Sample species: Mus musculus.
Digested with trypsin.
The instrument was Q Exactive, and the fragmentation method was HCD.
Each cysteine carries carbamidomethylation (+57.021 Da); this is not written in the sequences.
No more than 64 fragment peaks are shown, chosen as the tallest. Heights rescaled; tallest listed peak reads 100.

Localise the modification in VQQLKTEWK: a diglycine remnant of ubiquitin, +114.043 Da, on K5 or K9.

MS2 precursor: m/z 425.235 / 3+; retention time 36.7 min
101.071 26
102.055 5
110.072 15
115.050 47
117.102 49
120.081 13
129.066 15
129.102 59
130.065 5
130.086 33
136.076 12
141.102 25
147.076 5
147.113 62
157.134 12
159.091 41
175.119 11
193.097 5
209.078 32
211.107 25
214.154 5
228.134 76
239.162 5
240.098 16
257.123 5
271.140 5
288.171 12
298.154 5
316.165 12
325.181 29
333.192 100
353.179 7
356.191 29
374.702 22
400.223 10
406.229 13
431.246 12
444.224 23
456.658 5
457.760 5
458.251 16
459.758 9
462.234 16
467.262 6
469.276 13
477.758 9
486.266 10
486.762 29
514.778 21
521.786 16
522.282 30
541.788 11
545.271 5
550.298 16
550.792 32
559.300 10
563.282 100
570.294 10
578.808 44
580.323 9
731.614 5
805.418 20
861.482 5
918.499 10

A fit to y1 at 147.113, y2 at 333.192 and y4 at 563.282 is obtained with K5 and not with K9. Assigned site K5: VQQLK[+114.0429]TEWK.

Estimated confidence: 99%
Ion assignments: y1 +K (147.113), y2 +W (333.192), y3 +E (462.234), y4 +T (563.282), y5 +K[+114.0429] (805.418), y6 +L (918.499), y6 2+ (459.758), b2 +VQ (228.134), b3 +Q (356.191), b4 +L (469.276), y1-H2O (129.102), y1-NH3 (130.086), y2-NH3 (316.165), y3-H2O (444.224), y4-H2O (545.271), y7-H2O 2+ (514.778), y8-H2O 2+ (578.808), b2-NH3 (211.107), internal QQ (257.123), imm(Q) (101.071), imm(E) (102.055), imm(W) (159.091)